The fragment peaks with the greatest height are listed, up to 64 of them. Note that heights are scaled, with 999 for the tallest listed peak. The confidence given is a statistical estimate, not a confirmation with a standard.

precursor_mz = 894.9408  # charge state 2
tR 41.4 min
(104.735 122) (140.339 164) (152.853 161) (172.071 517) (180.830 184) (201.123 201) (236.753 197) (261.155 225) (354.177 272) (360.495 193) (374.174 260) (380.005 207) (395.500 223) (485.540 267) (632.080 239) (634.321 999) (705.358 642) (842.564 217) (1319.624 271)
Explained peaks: b2 at 172.071 | int VT at 201.123 | y2 at 261.155 | b4-H2O at 354.177 | int PFE at 374.174 | y5 at 634.321 | y6 at 705.358
ID: GNVTVGDVNDIAPFENK
Probability: 90%
PTMs: none; Elemental formula: C77H121N21O28; Monoisotopic mass: 1787.8690 Da; Bonds covered: 4 of 16; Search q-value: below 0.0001; Measured neutral mass: 1787.867 Da; Order not shown by the fragments: G1-N2, V3-I11, P13-E15, N16-K17

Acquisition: The sample was taken from Prevotella intermedia ATCC 25611 = DSM 20706. Protein digestion was performed with trypsin. Measured on Orbitrap Fusion Lumos.